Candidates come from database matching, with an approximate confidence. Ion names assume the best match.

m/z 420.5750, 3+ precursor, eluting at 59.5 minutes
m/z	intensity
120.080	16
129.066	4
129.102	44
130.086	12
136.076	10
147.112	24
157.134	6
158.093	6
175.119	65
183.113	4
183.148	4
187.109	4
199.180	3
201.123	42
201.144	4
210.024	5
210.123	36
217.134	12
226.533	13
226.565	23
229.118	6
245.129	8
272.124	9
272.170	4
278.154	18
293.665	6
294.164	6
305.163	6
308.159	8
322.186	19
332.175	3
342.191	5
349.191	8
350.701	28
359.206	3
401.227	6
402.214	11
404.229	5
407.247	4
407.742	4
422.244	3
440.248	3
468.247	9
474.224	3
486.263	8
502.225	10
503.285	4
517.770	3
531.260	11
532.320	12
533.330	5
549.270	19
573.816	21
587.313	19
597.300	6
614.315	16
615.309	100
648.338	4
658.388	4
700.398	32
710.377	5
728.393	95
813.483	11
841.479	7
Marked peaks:
175.119 y1+
322.186 y2+
210.123 y3++
532.320 y4+
573.816 y9++
201.123 b2+
486.263 b4+
615.309 b5+
308.159 b5++
728.393 b6+
841.479 b7+
158.093 y1-NH3+
305.163 y2-NH3+
401.227 y3-H2O+
402.214 y3-NH3+
183.113 b2-H2O+
597.300 b5-H2O+
710.377 b6-H2O+
587.313 a5+
700.398 a6+
813.483 a7+
217.134 internal PF-CO
245.129 internal PF
502.225 internal SREE
120.080 immonium F
Potential peptides:
- LSREELLPFR (confidence 0.99)
Molecular formula: C57H94N16O16; Calculated monoisotopic mass: 1258.7034 Da; Bond coverage: 8 of 9; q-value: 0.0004; Source protein: Dipeptide ABC transporter ATP-binding protein (CBS1_06670, A0ABX5QSE5); Neutral mass: 1258.703 Da

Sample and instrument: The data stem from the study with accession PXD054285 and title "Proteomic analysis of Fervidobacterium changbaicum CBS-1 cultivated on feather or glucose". Sample origin: Fervidobacterium changbaicum. Recorded for this sample: strain: CBS-1; genome: CP026721. Digestion protease: trypsin. Instrument for these spectra: Orbitrap Exploris 480.